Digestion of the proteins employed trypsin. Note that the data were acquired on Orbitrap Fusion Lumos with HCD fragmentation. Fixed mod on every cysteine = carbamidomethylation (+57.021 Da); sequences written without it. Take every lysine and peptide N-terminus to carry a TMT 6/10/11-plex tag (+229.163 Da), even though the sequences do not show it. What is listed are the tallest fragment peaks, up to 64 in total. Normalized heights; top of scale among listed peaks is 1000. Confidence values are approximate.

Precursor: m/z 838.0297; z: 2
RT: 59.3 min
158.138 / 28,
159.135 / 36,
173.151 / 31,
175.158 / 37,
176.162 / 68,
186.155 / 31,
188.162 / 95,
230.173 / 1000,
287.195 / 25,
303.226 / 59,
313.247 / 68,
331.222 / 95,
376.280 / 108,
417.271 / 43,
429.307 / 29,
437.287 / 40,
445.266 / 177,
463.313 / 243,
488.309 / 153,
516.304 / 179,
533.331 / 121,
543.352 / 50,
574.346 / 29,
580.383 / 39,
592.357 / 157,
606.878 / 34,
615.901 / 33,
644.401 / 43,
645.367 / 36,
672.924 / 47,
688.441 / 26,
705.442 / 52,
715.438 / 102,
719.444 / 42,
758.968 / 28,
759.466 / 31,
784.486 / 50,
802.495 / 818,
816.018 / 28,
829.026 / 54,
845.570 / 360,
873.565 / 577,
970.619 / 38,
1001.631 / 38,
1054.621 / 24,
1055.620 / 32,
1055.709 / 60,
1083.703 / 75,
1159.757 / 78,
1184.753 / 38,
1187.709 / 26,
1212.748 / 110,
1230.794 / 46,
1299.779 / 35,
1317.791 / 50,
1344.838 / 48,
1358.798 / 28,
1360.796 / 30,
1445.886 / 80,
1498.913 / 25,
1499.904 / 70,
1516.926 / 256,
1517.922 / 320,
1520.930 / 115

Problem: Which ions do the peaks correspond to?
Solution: 376.280 = y1 +K; 463.313 = y2 +S; 592.357 = y3 +E; 705.442 = y4 +I; 802.495 = y5 +P; 1159.757 = y6 +K; 580.383 = y6++; 1230.794 = y7 +A; 615.901 = y7++; 1344.838 = y8 +N; 672.924 = y8++; 331.222 = b1 +T; 445.266 = b2 +N; 516.304 = b3 +A; 873.565 = b4 +K; 437.287 = b4++; 970.619 = b5 +P; 1083.703 = b6 +I; 1212.748 = b7 +E; 606.878 = b7++; 1299.779 = b8 +S; 574.346 = y3-H2O; 784.486 = y5-H2O; 303.226 = a1; 417.271 = a2; 488.309 = a3; 845.570 = a4; 1055.709 = a6; 1184.753 = a7; 829.026 = prec-H2O++; 429.307 = internal AK; 543.352 = internal NAK; 230.173 = intact tag

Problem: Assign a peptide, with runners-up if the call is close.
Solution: TNAKPIESK [almost certain, 99%]

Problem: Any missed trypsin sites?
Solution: No missed cleavages.

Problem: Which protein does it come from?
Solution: Chaperonin GroEL (groEL, B8FNT7), residues 132 to 140.

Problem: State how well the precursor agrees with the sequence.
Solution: Since the calculated m/z is 838.0215, the error works out to +9.8 ppm.

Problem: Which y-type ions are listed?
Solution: y1, y2, y3, y4, y5, y6, y7 and y8.